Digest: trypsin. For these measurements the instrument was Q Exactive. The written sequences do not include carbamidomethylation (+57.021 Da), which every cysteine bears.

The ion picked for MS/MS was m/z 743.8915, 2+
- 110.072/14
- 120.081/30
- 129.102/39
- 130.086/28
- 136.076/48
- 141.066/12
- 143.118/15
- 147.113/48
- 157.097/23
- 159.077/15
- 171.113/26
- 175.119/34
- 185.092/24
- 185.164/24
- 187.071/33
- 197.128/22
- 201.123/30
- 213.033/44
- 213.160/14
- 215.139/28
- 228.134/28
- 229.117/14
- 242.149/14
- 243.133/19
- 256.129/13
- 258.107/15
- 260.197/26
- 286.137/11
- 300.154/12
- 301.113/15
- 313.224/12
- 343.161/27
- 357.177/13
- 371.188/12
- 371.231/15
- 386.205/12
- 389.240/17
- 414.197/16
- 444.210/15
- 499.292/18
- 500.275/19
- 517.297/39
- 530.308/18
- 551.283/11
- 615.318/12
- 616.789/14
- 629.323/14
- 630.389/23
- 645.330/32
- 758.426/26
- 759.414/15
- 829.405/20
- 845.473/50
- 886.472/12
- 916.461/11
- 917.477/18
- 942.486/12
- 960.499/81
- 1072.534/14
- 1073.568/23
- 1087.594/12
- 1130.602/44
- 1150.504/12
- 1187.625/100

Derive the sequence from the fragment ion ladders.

With a charge of 2+, the precursor at m/z 743.8915 amounts to 1485.768 Da as a neutral molecule.

We read the y series from the C-terminus, starting from water plus a proton (19.018):
y1 147.113: +128.095 = K
y2 260.197: +113.084 = L/I
y3 389.240: +129.043 = E
y4 517.297: +128.057 = Q
y? 845.473: +328.176 = an unresolved gap
y? 960.499: +115.026 = D
y? 1130.602: +170.103 = a gap (could be A + V, or G + L/I, in either order)
y? 1187.625: +57.023 = G
Interval from the last y ion to the full peptide (MH+): 299.15 = a gap (could be L/I + W, in either order)

For the b series, read from the N-terminus and start from a proton (1.007):
b? 187.071: +186.064 = a gap (could be W, or A + D, or E + G, in either order)
b? 300.154: +113.083 = L/I
b? 357.177: +57.023 = G
b? 414.197: +57.020 = G

Between the cleavages of b 414.197 and y 960.499, by the precursor mass: 113.09 = L/I

That gives (186.064 Da)LGGLD(328.176 Da)QELK; these steps do not settle the rest. L = Leu or Ile.

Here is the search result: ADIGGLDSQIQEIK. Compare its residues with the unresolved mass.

186.064 Da is AD, whose residues add up to 186.064.
328.176 Da is SQI, whose residues add up to 328.175.
Calculated mass 1485.767 Da; observed 1485.768 Da.

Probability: 99%
Marked peaks: 129.102 -> y1-H2O, 130.086 -> y1-NH3, 143.118 -> int IG-CO, 147.113 -> y1, 159.077 -> a2, 171.113 -> int IG, 187.071 -> b2, 201.123 -> int DI-CO, 215.139 -> int EI-CO, 228.134 -> int IGG, 229.117 -> int DI, 242.149 -> int QI, 243.133 -> int EI, 258.107 -> int QE, 260.197 -> y2, 286.137 -> int DIG, 300.154 -> b3, 343.161 -> int DIGG, 357.177 -> b4, 371.231 -> y3-H2O, 386.205 -> a5, 389.240 -> y3, 414.197 -> b5, 444.210 -> int LDSQ, 499.292 -> y4-H2O, 500.275 -> y4-NH3, 517.297 -> y4, 845.473 -> y7, 942.486 -> y8-H2O, 960.499 -> y8, 1130.602 -> y10, 1187.625 -> y11